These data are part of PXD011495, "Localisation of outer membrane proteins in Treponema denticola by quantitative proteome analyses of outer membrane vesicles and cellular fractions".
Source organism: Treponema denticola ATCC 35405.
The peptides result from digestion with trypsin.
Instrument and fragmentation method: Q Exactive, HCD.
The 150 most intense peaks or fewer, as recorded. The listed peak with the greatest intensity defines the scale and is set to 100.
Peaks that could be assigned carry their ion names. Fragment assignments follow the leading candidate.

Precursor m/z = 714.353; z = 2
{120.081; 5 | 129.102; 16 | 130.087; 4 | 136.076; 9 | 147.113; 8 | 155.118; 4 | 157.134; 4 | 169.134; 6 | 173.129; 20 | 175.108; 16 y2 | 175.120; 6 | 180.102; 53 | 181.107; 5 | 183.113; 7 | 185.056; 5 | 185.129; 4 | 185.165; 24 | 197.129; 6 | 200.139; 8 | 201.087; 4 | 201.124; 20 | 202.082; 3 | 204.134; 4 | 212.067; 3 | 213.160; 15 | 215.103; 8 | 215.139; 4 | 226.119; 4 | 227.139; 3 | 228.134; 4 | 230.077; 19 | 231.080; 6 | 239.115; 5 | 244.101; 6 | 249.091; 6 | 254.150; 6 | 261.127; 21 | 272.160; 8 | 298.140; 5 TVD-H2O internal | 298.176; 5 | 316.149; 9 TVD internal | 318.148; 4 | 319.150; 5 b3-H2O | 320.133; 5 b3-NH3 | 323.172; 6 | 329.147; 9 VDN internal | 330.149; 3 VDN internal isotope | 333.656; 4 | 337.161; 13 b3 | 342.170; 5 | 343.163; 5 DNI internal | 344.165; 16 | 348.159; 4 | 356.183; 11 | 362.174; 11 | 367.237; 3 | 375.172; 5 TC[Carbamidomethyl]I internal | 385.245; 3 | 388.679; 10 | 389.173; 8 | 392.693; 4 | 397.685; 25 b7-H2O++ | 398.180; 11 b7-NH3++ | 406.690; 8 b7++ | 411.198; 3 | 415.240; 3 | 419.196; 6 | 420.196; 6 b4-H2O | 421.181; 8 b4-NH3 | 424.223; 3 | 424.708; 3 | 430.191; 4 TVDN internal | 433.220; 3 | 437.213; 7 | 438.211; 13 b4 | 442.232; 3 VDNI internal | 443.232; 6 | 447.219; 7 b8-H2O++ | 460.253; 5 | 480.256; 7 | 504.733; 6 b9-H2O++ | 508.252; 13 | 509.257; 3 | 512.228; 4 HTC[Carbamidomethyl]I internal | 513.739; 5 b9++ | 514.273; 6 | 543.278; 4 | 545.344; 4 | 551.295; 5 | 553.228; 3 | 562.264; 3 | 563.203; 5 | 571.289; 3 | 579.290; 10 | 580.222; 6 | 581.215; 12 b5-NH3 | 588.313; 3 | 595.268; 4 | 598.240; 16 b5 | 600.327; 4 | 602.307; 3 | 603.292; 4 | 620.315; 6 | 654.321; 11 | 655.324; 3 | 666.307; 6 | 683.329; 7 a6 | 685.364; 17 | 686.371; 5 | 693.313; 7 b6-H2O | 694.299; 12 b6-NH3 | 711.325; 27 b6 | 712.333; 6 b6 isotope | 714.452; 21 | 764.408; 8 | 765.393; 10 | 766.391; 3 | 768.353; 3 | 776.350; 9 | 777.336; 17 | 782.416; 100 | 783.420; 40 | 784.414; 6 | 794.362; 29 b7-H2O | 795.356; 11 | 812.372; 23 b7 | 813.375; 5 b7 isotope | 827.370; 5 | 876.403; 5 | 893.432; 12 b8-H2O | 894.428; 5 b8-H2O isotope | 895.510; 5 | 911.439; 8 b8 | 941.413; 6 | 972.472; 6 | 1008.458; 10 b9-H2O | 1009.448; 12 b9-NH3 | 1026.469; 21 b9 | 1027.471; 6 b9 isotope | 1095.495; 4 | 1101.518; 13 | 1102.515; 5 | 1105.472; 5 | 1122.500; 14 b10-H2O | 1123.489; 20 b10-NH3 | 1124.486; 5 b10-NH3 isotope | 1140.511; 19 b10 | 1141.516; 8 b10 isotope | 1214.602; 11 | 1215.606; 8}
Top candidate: QAHTC[Carbamidomethyl]ITVDNIVG
Probability correct: 0.99
PTMs: carbamidomethylation on C5
Elemental formula: C59H98N18O21S
Monoisotopic mass: 1426.6875 Da
Explained intensity: 33%
From protein: Large ribosomal subunit protein bL21 (rplU, Q73LW1)
Protein positions: 91-103
Species: Treponema denticola
Neutral mass: 1426.691 Da